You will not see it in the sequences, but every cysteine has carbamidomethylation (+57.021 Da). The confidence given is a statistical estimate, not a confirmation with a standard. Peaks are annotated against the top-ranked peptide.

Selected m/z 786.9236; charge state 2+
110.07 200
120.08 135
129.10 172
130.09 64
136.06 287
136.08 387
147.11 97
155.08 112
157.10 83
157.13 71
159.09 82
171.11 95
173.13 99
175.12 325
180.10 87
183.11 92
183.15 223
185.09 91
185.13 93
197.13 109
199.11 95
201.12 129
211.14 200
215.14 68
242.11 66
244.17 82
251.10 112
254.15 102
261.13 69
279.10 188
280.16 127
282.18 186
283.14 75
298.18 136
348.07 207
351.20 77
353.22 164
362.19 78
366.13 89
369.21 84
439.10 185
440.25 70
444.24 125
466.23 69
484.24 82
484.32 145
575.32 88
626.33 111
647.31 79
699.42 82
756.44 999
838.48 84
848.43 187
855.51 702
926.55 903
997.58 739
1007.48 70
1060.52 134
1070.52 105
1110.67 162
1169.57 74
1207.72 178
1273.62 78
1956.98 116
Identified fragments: 175.12 is y1 +R, 484.32 is y4 +PLV, 699.42 is y6 +NT, 756.44 is y7 +G, 855.51 is y8 +V, 926.55 is y9 +A, 997.58 is y10 +A, 1110.67 is y11 +L, 1207.72 is y12 +P, 279.10 is b2 +YD, 366.13 is b3 +S, 647.31 is b6 +PLA, 838.48 is y8-17, 251.10 is a2, 129.10 is int VG-28, 157.10 is int VG, 157.13 is int LA-28, 171.11 is int AV, 183.15 is int PL-28, 185.09 is int SP, 185.13 is int LA, 199.11 is int TP, 211.14 is int PL, 280.16 is int SPL-18, 282.18 is int PLA, 298.18 is int SPL, 353.22 is int PLAA, 369.21 is int SPLA, 136.08 is imm. Y
Peptide call: YDSPLAAVGNTPLVR - 99%
Mods: none; Elemental formula: C70H113N19O22; Intensity explained: 65%; Cleavages seen: 10 of 14; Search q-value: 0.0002; Protein match: O-phosphoserine sulfhydrylase (cysM, A0ABY3Z5F4); Precursor neutral mass: 1571.833 Da; Stretches of unproven order: Y1-D2, N10-T11, P12-V14

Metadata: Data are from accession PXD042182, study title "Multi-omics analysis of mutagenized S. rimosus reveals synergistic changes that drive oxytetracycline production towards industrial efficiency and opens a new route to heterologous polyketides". The sample originates from Streptomyces rimosus subsp. rimosus. Conditions of this sample: material: cells. For digestion, trypsin was used. Analysis was carried out on Q Exactive HF. The peak lists were processed by MaxQuant, which moves fragments of known charge to their 1+ m/z.